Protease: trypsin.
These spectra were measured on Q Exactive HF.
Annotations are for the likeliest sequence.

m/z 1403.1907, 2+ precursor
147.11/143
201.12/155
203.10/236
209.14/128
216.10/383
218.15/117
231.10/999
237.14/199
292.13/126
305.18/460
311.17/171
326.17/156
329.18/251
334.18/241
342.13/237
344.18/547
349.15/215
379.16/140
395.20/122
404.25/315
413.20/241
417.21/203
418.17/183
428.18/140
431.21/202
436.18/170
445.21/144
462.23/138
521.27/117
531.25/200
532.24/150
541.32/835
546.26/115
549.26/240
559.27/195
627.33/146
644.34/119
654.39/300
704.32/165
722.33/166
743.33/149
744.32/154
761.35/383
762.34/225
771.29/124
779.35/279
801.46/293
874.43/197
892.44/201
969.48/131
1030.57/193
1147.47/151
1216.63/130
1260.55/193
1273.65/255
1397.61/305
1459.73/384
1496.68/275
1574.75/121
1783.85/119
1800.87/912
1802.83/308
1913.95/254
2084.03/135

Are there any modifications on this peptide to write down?
Modifications to report: none.

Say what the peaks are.
231.10 [b2] | 1800.87 [y16] | 344.18 [b3] | 305.18 [y3] | 1459.73 [y13] | 216.10 [int(SQ)] | 761.35 [b7-H2O] | 404.25 [y4] | 654.39 [y6] | 801.46 [y7] | 779.35 [b7] | 1273.65 [y12] | 1913.95 [y17] | 329.18 [int(LSQ)] | 334.18 [int(YGI)] | 413.20 [b4-H2O] | 342.13 [int(PED)] | 203.10 [a2] | 762.34 [b7-NH3] | 349.15 [int(QYG)] | 431.21 [b4] | 892.44 [b8] | 237.14 [int(HV)] | 874.43 [b8-H2O] | 559.27 [b5] | 1030.57 [y9] | 311.17 [int(LSQ-H2O)] | 436.18 [int(SQYG)] | 722.33 [b6] | 704.32 [b6-H2O] | 326.17 [b3-H2O] | 201.12 [y2-NH3] | 147.11 [y1] | 379.16 [int(SQY)] | 462.23 [int(QYGI)] | 2084.03 [y19] | 1216.63 [y11] | 209.14 [int(HV-CO)] | 292.13 [int(QY)] | 1574.75 [y14] | 218.15 [y2]

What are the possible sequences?
TELSQYGILPEDWGGETQFIHVSAK
ID confidence: 0.99